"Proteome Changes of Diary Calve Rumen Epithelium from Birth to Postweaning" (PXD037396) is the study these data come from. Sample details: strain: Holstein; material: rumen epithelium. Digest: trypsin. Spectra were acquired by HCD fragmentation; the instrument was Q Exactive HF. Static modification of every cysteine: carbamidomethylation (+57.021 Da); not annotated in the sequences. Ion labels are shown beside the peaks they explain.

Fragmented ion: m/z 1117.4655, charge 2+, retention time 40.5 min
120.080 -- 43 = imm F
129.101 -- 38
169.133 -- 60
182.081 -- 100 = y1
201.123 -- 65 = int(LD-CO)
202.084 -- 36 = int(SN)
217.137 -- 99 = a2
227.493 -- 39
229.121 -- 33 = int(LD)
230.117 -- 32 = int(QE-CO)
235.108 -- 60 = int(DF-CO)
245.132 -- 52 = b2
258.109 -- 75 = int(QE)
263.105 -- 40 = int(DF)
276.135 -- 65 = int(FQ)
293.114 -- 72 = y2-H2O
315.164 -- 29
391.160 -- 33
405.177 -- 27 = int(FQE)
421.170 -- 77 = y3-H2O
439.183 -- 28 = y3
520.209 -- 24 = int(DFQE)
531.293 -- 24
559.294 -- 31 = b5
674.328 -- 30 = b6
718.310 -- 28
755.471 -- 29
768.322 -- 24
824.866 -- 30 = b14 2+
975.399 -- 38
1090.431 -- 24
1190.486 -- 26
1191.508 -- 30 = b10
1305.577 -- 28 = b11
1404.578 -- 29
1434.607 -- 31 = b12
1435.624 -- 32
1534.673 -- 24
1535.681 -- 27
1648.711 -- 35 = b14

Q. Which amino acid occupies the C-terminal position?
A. Residue: tyrosine (Y).

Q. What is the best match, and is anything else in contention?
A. LMSNLDCNKDNEVDFQEY [99%]

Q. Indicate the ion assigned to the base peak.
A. Ion y1 is the peak at m/z 182.081: the last residue (Y), charge 1+.